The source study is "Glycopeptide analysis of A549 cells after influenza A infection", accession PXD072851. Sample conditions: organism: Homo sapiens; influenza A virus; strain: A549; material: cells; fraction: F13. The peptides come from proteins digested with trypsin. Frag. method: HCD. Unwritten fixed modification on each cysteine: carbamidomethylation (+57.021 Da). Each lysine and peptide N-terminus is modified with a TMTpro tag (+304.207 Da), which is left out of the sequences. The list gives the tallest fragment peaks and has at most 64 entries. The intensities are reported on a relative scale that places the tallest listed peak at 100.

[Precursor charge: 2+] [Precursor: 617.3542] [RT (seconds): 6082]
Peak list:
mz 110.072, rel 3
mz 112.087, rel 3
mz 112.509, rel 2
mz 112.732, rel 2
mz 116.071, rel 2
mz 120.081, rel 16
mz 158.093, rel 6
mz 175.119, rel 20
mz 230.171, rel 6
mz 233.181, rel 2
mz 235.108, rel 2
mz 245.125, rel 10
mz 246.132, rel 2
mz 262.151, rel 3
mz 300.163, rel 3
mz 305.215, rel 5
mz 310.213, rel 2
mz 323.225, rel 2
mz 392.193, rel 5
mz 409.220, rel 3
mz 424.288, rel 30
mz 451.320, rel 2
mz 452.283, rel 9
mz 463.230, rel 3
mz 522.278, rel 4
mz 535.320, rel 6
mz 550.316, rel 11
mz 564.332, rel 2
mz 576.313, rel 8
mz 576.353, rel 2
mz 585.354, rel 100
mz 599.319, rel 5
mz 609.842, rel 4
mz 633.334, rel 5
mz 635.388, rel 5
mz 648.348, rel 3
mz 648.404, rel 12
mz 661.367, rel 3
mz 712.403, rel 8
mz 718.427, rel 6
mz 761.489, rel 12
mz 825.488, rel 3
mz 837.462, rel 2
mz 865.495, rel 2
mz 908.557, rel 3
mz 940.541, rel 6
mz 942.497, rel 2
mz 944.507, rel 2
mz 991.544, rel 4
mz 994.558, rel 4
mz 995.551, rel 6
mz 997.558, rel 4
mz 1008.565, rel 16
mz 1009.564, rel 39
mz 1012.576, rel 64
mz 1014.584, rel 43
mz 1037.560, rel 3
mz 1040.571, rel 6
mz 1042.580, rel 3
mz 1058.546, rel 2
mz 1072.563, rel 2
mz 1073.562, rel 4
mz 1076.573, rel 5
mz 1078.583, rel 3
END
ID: FM(+15.99)LLFSR - near certain, 99%
Modifications: oxidation on M2
Elemental formula: C52[13C]7H93N11[15N]2O13S
Mass error: +2.1 ppm
Share of listed intensity explained: 48%
Cleavages seen: 6 of 6
Stretches of unproven order: none
Assignments: 585.354 -> precursor-CH4SO++ | 424.288 -> a1 | 175.119 -> y1 | 120.081 -> immonium F | 648.404 -> b3-CH4SO | 761.489 -> b4-CH4SO | 245.125 -> y2-NH3 | 452.283 -> b1 | 712.403 -> b3 | 718.427 -> y6-CH4SO | 535.320 -> b2-CH4SO | 158.093 -> y1-NH3 | 392.193 -> y3-NH3 | 599.319 -> b2 | 305.215 -> tag ion | 635.388 -> y5 | 262.151 -> y2 | 409.220 -> y3 | 112.087 -> immonium R-NH3 | 825.488 -> b4 | 908.557 -> b5-CH4SO